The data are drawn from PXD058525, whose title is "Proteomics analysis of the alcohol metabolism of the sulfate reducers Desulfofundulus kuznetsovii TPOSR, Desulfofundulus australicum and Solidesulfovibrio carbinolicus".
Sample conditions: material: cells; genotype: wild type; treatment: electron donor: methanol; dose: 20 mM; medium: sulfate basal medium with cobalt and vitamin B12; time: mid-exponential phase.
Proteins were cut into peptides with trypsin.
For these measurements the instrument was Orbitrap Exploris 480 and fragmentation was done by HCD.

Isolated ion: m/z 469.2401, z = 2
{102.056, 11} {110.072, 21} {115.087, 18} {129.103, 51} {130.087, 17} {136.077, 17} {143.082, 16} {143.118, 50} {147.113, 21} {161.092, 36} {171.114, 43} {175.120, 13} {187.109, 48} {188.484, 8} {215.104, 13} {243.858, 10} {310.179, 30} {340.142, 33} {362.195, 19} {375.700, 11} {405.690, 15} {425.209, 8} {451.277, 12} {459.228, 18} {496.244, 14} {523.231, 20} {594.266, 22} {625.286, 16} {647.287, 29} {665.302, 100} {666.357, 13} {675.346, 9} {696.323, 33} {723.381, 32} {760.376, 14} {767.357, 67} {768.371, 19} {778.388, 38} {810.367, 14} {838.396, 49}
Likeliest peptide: VAAAEADYK (99%)
Modifications: none; Elemental formula: C41H64N10O15; Neutral mass: 936.466 Da; Order not shown by the fragments: none
Interpreted peaks: {"Imm-E": 102.056, "y1-18": 129.103, "y1-17": 130.087, "Imm-Y": 136.077, "a2": 143.118, "y1": 147.113, "b2": 171.114, "y2": 310.179, "y3": 425.209, "y4": 496.244, "y5": 625.286, "y6": 696.323, "y7": 767.357, "y8": 838.396}